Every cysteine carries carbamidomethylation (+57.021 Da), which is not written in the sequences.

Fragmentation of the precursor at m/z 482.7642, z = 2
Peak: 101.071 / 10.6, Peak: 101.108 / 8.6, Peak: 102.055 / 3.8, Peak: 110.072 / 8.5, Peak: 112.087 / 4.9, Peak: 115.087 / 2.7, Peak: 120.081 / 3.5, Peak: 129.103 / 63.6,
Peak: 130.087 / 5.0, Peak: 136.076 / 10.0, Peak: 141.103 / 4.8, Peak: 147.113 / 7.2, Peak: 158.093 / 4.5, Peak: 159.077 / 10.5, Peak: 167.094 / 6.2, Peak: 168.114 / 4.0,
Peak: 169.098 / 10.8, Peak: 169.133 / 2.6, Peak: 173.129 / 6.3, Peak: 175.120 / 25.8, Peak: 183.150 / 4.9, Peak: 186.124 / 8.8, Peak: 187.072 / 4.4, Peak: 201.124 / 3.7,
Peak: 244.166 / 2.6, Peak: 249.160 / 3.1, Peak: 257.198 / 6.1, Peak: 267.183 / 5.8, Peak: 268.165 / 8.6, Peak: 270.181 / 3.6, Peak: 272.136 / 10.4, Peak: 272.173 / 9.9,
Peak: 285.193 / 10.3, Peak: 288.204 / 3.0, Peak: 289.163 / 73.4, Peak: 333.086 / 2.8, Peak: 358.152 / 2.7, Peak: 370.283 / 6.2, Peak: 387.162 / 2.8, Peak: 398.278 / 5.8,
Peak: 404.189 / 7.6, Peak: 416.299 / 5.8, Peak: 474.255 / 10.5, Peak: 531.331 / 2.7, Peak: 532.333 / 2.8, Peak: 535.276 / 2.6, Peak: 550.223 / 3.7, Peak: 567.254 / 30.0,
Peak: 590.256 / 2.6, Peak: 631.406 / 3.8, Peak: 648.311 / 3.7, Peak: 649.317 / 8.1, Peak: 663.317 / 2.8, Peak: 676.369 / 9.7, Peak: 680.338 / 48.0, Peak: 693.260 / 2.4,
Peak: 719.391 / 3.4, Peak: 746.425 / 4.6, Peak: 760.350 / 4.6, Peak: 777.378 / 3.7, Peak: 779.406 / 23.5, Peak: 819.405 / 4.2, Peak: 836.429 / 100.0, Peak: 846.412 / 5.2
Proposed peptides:
* KGVLYDNR (99%)
Formula: C42H69N13O13
Error: +0.1 ppm
Matched intensity: 66%
Fragment matches:
- a1, 101.108
- R-NH3 immonium, 112.087
- Y immonium, 136.076
- y1-NH3, 158.093
- b2-H2O, 168.114
- b2-NH3, 169.098
- y1, 175.120
- b2, 186.124
- a3, 257.198
- b3-H2O, 267.183
- b3-NH3, 268.165
- int. GVL, 270.181
- y2-NH3, 272.136
- b3, 285.193
- y2, 289.163
- a4, 370.283
- y3-NH3, 387.162
- b4, 398.278
- y3, 404.189
- prec-NH3^2, 474.255
- y4-NH3, 550.223
- y4, 567.254
- y5-NH3, 663.317
- b6, 676.369
- y5, 680.338
- y6, 779.406
- y7-NH3, 819.405
- y7, 836.429

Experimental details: Source species: Bombyx mori. Sample details: material: whole animal; time: pupa, day 3 post-pupation; stage: pupa. The enzyme used for digestion was trypsin. Spectra were recorded on Orbitrap Exploris 480 using HCD fragmentation.